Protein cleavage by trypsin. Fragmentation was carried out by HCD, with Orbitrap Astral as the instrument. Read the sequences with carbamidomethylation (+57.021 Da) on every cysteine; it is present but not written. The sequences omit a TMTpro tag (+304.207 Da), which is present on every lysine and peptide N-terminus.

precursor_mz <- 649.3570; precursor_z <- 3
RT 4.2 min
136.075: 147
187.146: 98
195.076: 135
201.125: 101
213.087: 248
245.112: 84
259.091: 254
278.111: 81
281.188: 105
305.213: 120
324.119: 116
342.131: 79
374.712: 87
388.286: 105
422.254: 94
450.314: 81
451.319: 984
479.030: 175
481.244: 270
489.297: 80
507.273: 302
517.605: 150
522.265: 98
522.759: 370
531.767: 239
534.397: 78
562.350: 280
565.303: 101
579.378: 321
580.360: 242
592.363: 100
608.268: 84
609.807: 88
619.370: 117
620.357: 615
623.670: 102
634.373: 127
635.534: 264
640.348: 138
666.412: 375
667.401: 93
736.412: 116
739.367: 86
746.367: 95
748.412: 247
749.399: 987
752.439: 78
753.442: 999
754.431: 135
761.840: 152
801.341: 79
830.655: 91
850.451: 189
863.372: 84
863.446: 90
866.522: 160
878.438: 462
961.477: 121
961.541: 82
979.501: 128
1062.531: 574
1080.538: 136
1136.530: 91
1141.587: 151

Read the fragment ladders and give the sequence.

The precursor appears at m/z 649.3570 with charge 3+; its neutral mass is 1945.049 Da.

y series, C-terminal end first, starting from the mass of water plus a proton (19.018):
y1 451.319: +432.301 = K(+304.21)
y2 579.378: +128.059 = Q
y3 666.412: +87.034 = S
y4 753.442: +87.030 = S
y5 866.522: +113.080 = L/I
The whole peptide (MH+) lies 1079.53 above the last y ion, matching a gap that this step does not resolve

b series from the N-terminal end, starting value H+ (1.007):
b2 507.273: +506.266 = a gap that may be A + M, or D + S, after taking off the terminal +304.21 (this step gives no order)
b3 620.357: +113.084 = L/I
b4 749.399: +129.042 = E
b5 878.438: +129.039 = E
b7 1080.538: +202.100 = a gap consistent with T + T

From these steps alone: [gap 506.266]LEE[gap 202.100]LSSQK. L stands for leucine or isoleucine, which have the same mass.

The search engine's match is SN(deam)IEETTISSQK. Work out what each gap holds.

(tmtpro)-SN(deam) weighs 506.266, for the gap of 506.266.
TT weighs 202.095, for the gap of 202.100.
Total: 1945.050 Da calculated, 1945.049 Da from the precursor.

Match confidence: secure
Ions assigned: {"753.442": "y4", "749.399": "b4", "451.319": "y1", "620.357": "b3", "1062.531": "b7-H2O", "878.438": "b5", "666.412": "y3", "579.378": "y2", "507.273": "b2", "562.350": "y2-NH3", "259.091": "int. EE", "850.451": "a5", "866.522": "y5", "1080.538": "b7", "961.477": "b6-H2O", "305.213": "intact tag", "736.412": "y4-NH3", "201.125": "int. IS", "592.363": "a3"}